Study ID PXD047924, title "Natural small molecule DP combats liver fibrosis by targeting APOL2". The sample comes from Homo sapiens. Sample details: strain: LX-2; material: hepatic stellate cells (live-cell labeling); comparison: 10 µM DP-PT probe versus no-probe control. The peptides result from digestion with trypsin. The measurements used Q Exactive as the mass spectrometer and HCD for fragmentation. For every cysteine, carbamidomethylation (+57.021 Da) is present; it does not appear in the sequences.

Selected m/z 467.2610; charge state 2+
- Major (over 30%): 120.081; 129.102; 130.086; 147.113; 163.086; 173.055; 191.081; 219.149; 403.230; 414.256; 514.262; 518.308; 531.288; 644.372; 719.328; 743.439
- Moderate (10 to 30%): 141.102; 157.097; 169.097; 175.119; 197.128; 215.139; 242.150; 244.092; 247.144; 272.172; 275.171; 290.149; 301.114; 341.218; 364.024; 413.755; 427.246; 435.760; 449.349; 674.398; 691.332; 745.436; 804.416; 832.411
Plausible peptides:
1. [+43.0058]-FVIQGAGAK (confidence 0.90)
Modified residues: carbamylation on the N-terminus
Chemical formula: C42H68N12O12
Precursor error: -0.6 ppm
Matched intensity: 59%
Bonds covered: 6 of 8
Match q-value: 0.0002
Protein's organism: Homo sapiens
Neutral mass: 932.507 Da
Order taken from the database: G5-A6, G7-A8
Ions assigned: 120.08: imm F, 129.10: y1-H2O, 130.09: y1-NH3, 147.11: y1, 163.09: a1, 191.08: b1, 242.15: IQ internal, 275.17: y3, 290.15: b2, 341.22: VIQ internal, 403.23: b3, 514.26: b4-NH3, 531.29: b4, 644.37: y7, 743.44: y8